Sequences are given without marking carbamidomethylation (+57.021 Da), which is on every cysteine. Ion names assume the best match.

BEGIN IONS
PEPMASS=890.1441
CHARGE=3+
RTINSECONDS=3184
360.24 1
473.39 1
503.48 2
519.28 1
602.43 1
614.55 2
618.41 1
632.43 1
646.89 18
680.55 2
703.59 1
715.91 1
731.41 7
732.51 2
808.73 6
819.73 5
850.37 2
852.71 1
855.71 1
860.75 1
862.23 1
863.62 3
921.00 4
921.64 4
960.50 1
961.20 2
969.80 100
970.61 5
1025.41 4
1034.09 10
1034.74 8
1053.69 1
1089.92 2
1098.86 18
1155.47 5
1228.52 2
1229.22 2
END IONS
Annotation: 503.48 [y9++], 808.73 [y17++], 921.00 [y20++], 969.80 [y21++], 1034.09 [y22++], 1098.86 [y23++], 1155.47 [y24++], 819.73 [y25+++], 731.41 [b6+], 863.62 [y19-H2O++], 732.51 [b6+ iso1]
Call: LVFIEEPPGAGGAAPSAVPTRPPGPQR, 90%
Bonds covered: 8 of 26
Source protein: Metal transporter CNNM1 (Cnnm1, Q0GA42)
Residues whose order the peaks leave open: L1-V2, P8-A10, G11-V18, P19-R27

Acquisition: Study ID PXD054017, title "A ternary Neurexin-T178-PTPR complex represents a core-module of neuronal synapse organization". The study's record names Mus musculus and Rattus norvegicus. The sample: material: brain membrane fraction; genotype: NRX3 knockout; treatment: affinity purification with anti-NRX3; method: Orbitrap Elite, CID top10. Protease: trypsin. Fragmentation technique: CID. Fragment m/z values are accurate only to about 0.5.